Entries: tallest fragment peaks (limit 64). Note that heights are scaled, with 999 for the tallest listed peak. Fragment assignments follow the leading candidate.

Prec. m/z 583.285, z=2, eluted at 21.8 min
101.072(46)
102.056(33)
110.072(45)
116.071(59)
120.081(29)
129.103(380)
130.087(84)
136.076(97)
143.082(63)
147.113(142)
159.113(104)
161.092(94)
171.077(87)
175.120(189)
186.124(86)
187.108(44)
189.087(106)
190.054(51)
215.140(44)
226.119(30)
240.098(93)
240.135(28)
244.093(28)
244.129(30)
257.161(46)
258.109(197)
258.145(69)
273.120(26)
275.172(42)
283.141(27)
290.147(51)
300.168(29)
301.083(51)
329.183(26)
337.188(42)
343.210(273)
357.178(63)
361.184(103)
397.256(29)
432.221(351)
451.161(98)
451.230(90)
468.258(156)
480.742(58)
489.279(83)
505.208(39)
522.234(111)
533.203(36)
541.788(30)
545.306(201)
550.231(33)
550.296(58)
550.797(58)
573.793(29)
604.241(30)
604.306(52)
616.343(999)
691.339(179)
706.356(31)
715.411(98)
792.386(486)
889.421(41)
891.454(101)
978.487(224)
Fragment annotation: 175.120 y_1, 290.147 y_2, 361.184 y_3, 432.221 y_4, 545.306 y_5, 616.343 y_6, 715.411 y_7, 186.124 b_2, 300.168 b_3, 451.161 b_4, 550.231 b_5, 273.120 y_2-NH3, 283.141 b_3-NH3, 533.203 b_5-NH3, 604.241 b_6-NH3, 522.234 a_5, 258.109 AAD internal
Top candidate: GKNC[+47.9847]VAIAADR
ID confidence: 0.85
Competing matches: something else, 0.15
Modifications: trioxidation on C4
Elemental formula: C45H80N16O18S
Monoisotopic mass: 1164.5557 Da
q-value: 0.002
Protein: Proteasome subunit beta type-3 (Psmb3, Q9R1P1)
Organism: Mus musculus
Stretches of unproven order: G1-K2

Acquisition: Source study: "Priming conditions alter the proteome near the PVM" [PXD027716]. Material from Mus musculus was analysed. The sample: strain: T. gondii ME49 expressing GFP and luciferase; material: bone marrow-derived dendritic cells; treatment: Toxoplasma gondii infection; time: 2 h post-infection. Digestion of the proteins employed trypsin. Precursors were fragmented using HCD; instrument: Q Exactive HF.